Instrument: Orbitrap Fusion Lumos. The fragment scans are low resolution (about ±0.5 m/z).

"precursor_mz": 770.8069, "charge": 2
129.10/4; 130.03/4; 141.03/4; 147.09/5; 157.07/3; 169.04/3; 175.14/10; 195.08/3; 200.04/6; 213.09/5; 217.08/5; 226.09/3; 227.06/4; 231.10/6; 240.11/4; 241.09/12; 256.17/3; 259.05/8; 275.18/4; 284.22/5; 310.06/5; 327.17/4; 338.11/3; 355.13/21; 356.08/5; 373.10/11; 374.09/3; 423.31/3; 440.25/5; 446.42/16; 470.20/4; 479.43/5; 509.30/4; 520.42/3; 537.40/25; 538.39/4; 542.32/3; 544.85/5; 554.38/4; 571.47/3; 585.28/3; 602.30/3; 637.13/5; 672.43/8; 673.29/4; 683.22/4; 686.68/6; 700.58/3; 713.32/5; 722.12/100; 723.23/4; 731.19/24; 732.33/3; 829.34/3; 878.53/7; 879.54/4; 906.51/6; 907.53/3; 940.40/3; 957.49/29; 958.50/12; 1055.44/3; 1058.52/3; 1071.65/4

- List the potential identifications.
  EENLPEES[+79.9663]EEQK
Certainty: secure
Not ruled out: -

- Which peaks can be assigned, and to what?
  147.09 = y1, 275.18 = y2, 829.34 = y6, 1055.44 = y8, 259.05 = b2, 373.10 = b3, 129.10 = y1-H2O, 130.03 = y1-NH3, 602.30 = y5-H3PO4, 683.22 = y5-NH3, 731.19 = y6-H3PO4, 940.40 = y7-H2O, 957.49 = y8-H3PO4, 241.09 = b2-H2O, 355.13 = b3-H2O, 231.10 = a2, 722.12 = precursor-H3PO4 2+, 374.09 = b3 13C, 732.33 = y6-H3PO4 13C

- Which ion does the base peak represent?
  m/z 722.12 corresponds to precursor-H3PO4 2+, i.e. the whole peptide after loss of phosphoric acid.

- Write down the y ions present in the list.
  y1, y2, y6 and y8.

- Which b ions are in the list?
  b2 and b3.